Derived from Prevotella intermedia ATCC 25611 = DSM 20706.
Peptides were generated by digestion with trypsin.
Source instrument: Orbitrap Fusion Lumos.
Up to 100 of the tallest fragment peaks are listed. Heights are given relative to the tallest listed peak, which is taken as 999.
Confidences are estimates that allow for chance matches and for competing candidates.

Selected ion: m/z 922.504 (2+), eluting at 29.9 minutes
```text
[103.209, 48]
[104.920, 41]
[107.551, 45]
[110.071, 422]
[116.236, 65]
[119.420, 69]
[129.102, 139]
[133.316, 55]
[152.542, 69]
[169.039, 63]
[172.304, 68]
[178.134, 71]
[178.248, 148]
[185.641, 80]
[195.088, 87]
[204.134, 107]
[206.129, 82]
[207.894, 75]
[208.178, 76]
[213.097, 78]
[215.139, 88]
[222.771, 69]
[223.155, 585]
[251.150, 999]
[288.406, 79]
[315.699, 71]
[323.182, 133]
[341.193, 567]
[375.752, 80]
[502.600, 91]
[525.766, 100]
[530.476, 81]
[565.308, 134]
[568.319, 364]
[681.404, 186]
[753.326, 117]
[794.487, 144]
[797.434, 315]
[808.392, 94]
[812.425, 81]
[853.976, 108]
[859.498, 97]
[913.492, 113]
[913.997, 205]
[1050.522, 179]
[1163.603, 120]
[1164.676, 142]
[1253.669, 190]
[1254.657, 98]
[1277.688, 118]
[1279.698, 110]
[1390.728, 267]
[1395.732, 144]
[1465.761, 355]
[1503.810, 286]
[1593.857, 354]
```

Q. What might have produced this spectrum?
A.
1) HLKADDQIEIINIHGK, 99%

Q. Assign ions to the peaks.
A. [(251.150, "b2"), (223.155, "a2"), (341.193, "y3"), (110.071, "imm H"), (568.319, "y5"), (1465.761, "y13"), (1593.857, "y14"), (797.434, "y14++"), (1503.810, "b13"), (1390.728, "b12"), (913.997, "precursor-NH3++"), (681.404, "y6"), (1050.522, "b9"), (794.487, "y7"), (1164.676, "y10"), (129.102, "y1-H2O"), (565.308, "b5"), (323.182, "y3-H2O"), (1163.603, "b10"), (913.492, "precursor-H2O++"), (1279.698, "y11"), (853.976, "y15++"), (204.134, "y2"), (525.766, "b9++"), (808.392, "b7"), (195.088, "int HG"), (812.425, "b14-NH3++")]

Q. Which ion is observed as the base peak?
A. m/z 251.150 is due to b2, that is, the first 2 residues (HL), charge 1+.